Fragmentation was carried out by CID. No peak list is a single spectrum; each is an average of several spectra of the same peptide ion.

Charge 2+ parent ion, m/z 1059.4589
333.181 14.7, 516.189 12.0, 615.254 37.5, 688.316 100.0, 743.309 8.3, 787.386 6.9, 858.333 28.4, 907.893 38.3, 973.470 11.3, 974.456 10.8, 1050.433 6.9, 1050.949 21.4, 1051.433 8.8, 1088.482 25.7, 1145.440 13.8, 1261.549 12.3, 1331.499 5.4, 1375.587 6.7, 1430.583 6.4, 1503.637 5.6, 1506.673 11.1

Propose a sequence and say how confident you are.
STDPDVGADTADGEVPEEASR
How sure: 99%

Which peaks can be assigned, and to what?
y3 (333.181), b5 (516.189), b6 (615.254), y6 (688.316), b8 (743.309), y7 (787.386), b9 (858.333), y18++ (907.893), prec-H2O++ (1050.433), prec-NH3++ (1050.949), prec-NH3++ M+1 (1051.433), y10 (1088.482), b12 (1145.440), b14 (1331.499), y13 (1375.587), b15 (1430.583), y15 (1503.637)